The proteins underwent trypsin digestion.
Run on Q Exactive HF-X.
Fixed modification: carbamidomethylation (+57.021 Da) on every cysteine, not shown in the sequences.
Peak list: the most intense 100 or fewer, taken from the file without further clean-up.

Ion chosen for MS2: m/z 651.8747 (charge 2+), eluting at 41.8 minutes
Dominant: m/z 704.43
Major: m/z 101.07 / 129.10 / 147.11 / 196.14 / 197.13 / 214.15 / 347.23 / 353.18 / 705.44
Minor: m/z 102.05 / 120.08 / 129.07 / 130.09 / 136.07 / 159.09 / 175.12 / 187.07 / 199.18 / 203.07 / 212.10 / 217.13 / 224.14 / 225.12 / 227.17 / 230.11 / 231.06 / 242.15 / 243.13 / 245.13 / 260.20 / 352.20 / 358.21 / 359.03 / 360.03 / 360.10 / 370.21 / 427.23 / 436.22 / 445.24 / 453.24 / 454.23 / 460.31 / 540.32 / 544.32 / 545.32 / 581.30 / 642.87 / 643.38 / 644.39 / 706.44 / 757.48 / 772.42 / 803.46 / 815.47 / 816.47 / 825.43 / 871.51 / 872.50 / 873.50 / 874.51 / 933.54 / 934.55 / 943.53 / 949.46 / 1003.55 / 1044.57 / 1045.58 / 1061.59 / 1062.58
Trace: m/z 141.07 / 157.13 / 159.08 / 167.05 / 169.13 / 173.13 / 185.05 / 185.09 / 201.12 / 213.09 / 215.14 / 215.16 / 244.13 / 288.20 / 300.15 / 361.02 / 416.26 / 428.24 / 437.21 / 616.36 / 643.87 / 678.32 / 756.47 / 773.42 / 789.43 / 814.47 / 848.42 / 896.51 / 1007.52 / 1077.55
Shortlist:
1. QLQTQPFISIK (prob. 0.99)
Molecular formula: C60H99N15O17
Share of listed intensity explained: 54%
Bond coverage: 7 of 10
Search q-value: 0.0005
Neutral mass: 1301.735 Da
Stretches of unproven order: Q1-L2, T4-Q5, P6-F7
Identified fragments: a1 at 101.07; Imm-F at 120.08; y1-H2O at 129.10; y1-NH3 at 130.09; y1 at 147.11; internal-IS-CO at 173.13; internal-IS at 201.12; internal-QT-H2O at 212.10; a2 at 214.15; a2 iso1 at 215.16; internal-PF-CO at 217.13; b2-H2O at 224.14; b2-NH3 at 225.12; internal-QT at 230.11; b2 at 242.15; internal-PF at 245.13; y2 at 260.20; y3 at 347.23; b3-H2O at 352.20; b3-NH3 at 353.18; internal-PFI at 358.21; b3 at 370.21; internal-PFIS at 445.24; b4-H2O at 453.24; b4-NH3 at 454.23; y4 at 460.31; b5-H2O at 581.30; precursor-H2O^2 at 642.87; y6 at 704.43; y6 iso1 at 705.44; y6 iso2 at 706.44; y7-H2O at 814.47; y7-NH3 at 815.47; y7-NH3 iso1 at 816.47; b7-H2O at 825.43; y8 at 933.54; y8 iso1 at 934.55; y9-NH3 at 1044.57; y9-NH3 iso1 at 1045.58; y9 at 1061.59
Probable co-eluting peptide: DDEADLVQQLR/2 at m/z 651.32, with y1 at 175.12; b2 at 231.06; y2 at 288.20; b3 at 360.10; y3 at 416.26; y4 at 544.32; y6 at 756.47